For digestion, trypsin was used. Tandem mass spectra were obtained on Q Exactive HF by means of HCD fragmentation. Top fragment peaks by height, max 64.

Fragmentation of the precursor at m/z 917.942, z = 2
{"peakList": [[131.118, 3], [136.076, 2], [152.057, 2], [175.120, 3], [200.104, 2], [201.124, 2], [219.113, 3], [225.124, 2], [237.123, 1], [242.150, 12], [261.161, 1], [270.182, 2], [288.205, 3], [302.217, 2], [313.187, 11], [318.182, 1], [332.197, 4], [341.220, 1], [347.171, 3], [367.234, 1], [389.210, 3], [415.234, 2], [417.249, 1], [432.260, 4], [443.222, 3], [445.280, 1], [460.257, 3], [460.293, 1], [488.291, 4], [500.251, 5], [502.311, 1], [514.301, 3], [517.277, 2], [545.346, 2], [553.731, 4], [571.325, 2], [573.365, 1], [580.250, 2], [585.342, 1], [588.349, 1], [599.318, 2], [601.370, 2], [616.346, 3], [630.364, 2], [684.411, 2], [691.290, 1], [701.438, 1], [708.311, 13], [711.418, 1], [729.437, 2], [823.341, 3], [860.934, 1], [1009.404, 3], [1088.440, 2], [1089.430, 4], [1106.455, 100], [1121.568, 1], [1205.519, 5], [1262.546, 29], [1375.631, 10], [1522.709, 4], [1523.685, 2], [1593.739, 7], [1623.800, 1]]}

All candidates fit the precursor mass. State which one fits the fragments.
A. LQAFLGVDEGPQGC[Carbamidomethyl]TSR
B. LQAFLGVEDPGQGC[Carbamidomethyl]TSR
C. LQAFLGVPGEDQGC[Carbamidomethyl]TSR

C

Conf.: secure, 99%
Peak assignments: 175.120 is y1 | 200.104 is int QA | 219.113 is int AF | 225.124 is b2-NH3 | 242.150 is b2 | 261.161 is int FL | 270.182 is int LGV | 313.187 is b3 | 318.182 is int FLG | 332.197 is int AFL | 347.171 is int QAF | 367.234 is int LGVP | 417.249 is int FLGV | 432.260 is a4 | 460.257 is b4 | 553.731 is y10^2+ | 580.250 is y5 | 630.364 is b6 | 691.290 is y6-NH3 | 701.438 is a7 | 708.311 is y6 | 711.418 is b7-H2O | 729.437 is b7 | 823.341 is y7 | 1009.404 is y9 | 1088.440 is y10-H2O | 1089.430 is y10-NH3 | 1106.455 is y10 | 1205.519 is y11 | 1262.546 is y12 | 1375.631 is y13 | 1522.709 is y14 | 1593.739 is y15